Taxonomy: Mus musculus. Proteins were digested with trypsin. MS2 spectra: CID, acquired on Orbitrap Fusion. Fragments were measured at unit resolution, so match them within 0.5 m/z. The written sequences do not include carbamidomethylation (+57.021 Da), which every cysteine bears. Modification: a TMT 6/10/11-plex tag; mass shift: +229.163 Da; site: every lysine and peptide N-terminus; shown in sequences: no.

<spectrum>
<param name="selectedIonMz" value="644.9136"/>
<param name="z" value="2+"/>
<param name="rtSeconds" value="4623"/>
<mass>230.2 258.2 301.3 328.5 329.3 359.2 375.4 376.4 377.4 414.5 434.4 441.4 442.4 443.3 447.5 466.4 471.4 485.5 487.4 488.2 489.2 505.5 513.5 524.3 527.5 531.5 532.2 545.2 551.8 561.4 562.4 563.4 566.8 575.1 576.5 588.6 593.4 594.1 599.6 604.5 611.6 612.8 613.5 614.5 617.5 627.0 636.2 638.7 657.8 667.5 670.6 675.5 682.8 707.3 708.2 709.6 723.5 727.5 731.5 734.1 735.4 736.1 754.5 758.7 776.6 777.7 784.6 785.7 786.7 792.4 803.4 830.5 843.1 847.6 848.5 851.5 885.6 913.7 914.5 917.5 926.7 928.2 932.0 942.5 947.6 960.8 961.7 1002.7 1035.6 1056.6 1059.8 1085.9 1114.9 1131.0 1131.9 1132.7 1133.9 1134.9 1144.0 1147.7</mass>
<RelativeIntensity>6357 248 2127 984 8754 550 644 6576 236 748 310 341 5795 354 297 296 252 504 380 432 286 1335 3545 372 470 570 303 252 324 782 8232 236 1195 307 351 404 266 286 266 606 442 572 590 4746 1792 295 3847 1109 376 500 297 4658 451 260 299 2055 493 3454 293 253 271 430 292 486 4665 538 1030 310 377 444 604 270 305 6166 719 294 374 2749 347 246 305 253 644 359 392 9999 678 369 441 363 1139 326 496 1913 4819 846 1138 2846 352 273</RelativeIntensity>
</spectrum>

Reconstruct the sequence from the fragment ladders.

Neutral mass 1287.813 Da (precursor m/z 644.9136, 2+).

Stepping through the y ions from the C-terminus, beginning from water plus a proton (19.018):
y1 376.4: +357.4 = K(+229.16)
y2 505.5: +129.1 = E
y3 562.4: +56.9 = G
y4 675.5: +113.1 = L/I
y5 776.6: +101.1 = T
y6 847.6: +71.0 = A
y7 960.8: +113.2 = L/I
Delta (MH+ - last y): 328.0 = V with the terminal +229.16

In the b series, reading runs from the N-terminus and begins at a proton (1.007):
b1 329.3: +328.3 = V with the terminal +229.16
b2 442.4: +113.1 = L/I
b3 513.5: +71.1 = A
b4 614.5: +101.0 = T
b5 727.5: +113.0 = L/I
b6 784.6: +57.1 = G
b7 913.7: +129.1 = E
The whole peptide (MH+ - H2O) lies 357.1 above the last b ion, matching K(+229.16)

The peptide that matches is VLATLGEK, with a calculated mass of 1287.817 Da. Caveat: nothing in these steps tells L from I.

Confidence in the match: almost certain, 99%
Ion assignments:
| m/z | ion |
|---|---|
| 376.4 | y1 |
| 505.5 | y2 |
| 562.4 | y3 |
| 675.5 | y4 |
| 776.6 | y5 |
| 847.6 | y6 |
| 960.8 | y7 |
| 329.3 | b1 |
| 442.4 | b2 |
| 513.5 | b3 |
| 614.5 | b4 |
| 727.5 | b5 |
| 784.6 | b6 |
| 913.7 | b7 |
| 487.4 | y2-H2O |
| 830.5 | y6-NH3 |
| 709.6 | b5-H2O |
| 301.3 | a1 |
| 414.5 | a2 |
| 485.5 | a3 |
| 636.2 | prec-H2O^2+ |
| 377.4 | y1 M+1 |
| 443.3 | b2 M+1 |
| 563.4 | y3 M+1 |
| 777.7 | y5 M+1 |
| 785.7 | b6 M+1 |
| 848.5 | y6 M+1 |
| 914.5 | b7 M+1 |
| 961.7 | y7 M+1 |